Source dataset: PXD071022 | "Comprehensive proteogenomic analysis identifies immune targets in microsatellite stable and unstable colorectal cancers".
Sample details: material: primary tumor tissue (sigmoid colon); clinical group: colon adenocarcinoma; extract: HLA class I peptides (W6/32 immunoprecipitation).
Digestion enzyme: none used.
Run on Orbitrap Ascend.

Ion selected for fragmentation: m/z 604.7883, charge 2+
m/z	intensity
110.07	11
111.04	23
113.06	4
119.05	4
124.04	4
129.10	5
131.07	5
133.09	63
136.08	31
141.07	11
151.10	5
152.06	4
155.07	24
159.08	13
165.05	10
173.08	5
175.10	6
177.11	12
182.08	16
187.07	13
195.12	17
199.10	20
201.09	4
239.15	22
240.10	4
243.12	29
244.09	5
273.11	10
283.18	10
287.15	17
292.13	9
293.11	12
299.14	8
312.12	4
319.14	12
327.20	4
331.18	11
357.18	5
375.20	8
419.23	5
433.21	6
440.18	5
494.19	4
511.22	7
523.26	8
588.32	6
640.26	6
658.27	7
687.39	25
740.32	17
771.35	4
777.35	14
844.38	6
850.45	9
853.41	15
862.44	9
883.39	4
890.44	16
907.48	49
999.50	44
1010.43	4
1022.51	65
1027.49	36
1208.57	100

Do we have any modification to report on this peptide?
Modifications to report: none.

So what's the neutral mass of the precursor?
The calculation (m/z − 1.00728) × 2 returns 1207.562 Da.

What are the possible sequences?
GEDGYVRIHY - 99%

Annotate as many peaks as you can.
110.07 Imm-H, 136.08 Imm-Y, 159.08 a2, 182.08 y1, 187.07 b2, 319.14 y2, 588.32 y4, 687.39 y5, 777.35 b7, 850.45 y6, 862.44 a8, 890.44 b8, 907.48 y7, 999.50 a9, 1022.51 y8, 1027.49 b9, 1208.57 precursor

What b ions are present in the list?
b2, b7, b8 and b9.